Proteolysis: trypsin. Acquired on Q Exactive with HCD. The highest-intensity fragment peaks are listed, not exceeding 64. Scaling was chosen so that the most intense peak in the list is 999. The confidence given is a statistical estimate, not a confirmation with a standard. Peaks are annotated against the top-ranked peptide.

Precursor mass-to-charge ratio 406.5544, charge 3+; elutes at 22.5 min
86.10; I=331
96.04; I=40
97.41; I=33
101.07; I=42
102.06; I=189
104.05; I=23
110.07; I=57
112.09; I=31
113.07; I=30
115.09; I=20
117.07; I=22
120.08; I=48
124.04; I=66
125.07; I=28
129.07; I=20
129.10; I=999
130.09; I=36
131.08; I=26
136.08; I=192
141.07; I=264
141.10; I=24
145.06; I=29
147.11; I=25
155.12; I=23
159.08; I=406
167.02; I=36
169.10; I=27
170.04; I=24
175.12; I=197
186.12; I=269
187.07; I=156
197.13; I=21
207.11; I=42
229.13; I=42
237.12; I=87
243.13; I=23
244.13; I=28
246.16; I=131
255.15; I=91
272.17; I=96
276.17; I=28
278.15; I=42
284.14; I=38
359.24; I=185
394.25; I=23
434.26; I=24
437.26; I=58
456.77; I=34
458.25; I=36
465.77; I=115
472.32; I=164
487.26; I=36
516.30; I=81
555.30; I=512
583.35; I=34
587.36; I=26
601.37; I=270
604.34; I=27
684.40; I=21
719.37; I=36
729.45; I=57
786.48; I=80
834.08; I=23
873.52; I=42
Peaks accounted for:
| m/z | ion |
|---|---|
| 175.12 | y1 +R |
| 246.16 | y2 +A |
| 359.24 | y3 +L |
| 472.32 | y4 +L |
| 601.37 | y5 +E |
| 729.45 | y6 +K |
| 786.48 | y7 +G |
| 873.52 | y8 +S |
| 437.26 | y8++ |
| 465.77 | y9++ +G |
| 516.30 | y10++ +T |
| 187.07 | b2 +GE |
| 229.13 | y2-NH3 |
| 583.35 | y5-H2O |
| 456.77 | y9-H2O++ |
| 159.08 | a2 |
| 86.10 | L/I immonium |
| 102.06 | E immonium |
| 112.09 | R-NH3 immonium |
Hits:
- GETGSGKELLAR (0.98)
Modified residues: none; Chemical formula: C50H88N16O19; Monoisotopic mass: 1216.6412 Da; Bonds covered: 10 of 11; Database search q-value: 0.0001; Residues the ladder does not order: G1-E2